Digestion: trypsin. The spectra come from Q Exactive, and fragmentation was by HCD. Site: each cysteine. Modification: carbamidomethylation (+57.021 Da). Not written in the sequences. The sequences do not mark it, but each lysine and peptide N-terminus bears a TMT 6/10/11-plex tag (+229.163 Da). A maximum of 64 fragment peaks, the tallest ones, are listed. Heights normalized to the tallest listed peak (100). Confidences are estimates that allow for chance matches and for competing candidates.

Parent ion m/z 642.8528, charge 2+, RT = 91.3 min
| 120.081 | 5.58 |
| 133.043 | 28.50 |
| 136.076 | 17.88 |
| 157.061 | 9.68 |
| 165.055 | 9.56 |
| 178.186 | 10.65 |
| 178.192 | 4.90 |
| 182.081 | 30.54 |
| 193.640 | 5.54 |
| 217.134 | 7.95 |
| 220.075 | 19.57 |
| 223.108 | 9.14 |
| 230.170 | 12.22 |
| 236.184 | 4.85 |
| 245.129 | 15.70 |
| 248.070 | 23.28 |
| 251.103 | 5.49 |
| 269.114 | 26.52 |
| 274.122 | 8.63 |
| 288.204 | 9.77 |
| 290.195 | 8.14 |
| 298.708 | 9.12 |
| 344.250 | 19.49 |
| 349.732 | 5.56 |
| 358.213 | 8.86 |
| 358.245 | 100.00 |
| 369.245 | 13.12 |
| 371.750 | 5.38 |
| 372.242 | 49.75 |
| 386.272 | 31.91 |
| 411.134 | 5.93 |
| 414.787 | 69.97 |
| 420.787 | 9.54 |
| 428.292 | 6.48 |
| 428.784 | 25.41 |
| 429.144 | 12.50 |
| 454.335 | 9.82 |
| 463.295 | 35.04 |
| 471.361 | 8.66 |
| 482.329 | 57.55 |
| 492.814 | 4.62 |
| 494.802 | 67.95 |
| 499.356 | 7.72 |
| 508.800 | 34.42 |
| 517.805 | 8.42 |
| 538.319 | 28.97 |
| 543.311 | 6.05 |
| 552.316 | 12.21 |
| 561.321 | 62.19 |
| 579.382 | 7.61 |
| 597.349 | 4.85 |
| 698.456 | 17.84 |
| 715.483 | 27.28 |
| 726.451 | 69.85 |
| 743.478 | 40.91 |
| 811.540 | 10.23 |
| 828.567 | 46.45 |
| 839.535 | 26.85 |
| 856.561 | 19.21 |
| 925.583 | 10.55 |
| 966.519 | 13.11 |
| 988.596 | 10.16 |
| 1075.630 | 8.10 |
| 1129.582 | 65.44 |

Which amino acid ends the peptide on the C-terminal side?
Y, tyrosine.

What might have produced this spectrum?
RLPFICSY
Match confidence: almost certain

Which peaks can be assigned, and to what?
726.451 = b4-NH3, 482.329 = b2-NH3, 372.242 = b4(2+), 828.567 = a5, 743.478 = b4, 508.800 = b6(2+), 386.272 = b1, 182.081 = y1, 133.043 = Imm-C(cam), 715.483 = a4, 839.535 = b5-NH3, 269.114 = y2, 428.784 = b5(2+), 856.561 = b5, 136.076 = Imm-Y, 429.144 = y3, 230.170 = intact tag, 552.316 = b7(2+), 358.213 = internal LPF, 471.361 = a2, 499.356 = b2, 579.382 = b3-NH3, 543.311 = b7-H2O(2+), 411.134 = y3-H2O, 120.081 = Imm-F, 251.103 = y2-H2O

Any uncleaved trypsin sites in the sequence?
1 found, after R1.

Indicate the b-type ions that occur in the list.
b1, b2, b4, b5, b6 and b7.

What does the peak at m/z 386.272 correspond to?
The peak at m/z 386.272 belongs to b1, i.e. the first residue (R), charge 1+.